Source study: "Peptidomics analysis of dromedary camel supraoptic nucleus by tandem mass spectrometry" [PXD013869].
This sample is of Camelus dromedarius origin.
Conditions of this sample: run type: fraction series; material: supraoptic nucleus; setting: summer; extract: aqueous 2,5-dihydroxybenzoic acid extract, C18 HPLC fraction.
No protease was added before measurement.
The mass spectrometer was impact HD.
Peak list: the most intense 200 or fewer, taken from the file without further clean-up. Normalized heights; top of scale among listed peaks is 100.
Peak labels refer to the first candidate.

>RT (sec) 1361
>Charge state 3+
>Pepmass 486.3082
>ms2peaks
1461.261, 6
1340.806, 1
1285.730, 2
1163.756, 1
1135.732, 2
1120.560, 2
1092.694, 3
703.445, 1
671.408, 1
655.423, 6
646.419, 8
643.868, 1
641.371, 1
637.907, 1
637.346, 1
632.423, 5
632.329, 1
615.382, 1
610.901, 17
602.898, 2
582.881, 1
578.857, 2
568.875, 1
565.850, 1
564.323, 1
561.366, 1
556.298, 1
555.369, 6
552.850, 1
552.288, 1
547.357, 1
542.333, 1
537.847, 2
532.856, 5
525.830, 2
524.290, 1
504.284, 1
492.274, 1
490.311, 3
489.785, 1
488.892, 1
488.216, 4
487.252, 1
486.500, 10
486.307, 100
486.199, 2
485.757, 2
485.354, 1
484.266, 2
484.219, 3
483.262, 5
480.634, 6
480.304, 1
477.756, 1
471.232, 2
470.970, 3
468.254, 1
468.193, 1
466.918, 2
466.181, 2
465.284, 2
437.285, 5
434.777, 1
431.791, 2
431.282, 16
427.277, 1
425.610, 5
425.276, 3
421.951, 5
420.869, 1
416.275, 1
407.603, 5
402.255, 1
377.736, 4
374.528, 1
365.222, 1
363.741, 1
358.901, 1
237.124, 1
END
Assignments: {"237.124": "y2", "365.222": "y3", "377.736": "b7++", "480.304": "p-H2O+++", "480.634": "p-NH3+++", "486.307": "p+++", "490.311": "b9++", "537.847": "b10-H2O++", "565.850": "y10++", "610.901": "b11++", "637.907": "b12-NH3++", "646.419": "b12++", "703.445": "y6", "1092.694": "b10", "1340.806": "y12-NH3"}
Putative IDs: {"VARLSARPKLKAF": "firm"}
PTMs: none; Chemical formula: C67H117N21O15; Monoisotopic mass: 1455.9038 Da; Precursor mass error: -0.7 ppm; Explained intensity: 52%; Bonds covered: 6 of 12; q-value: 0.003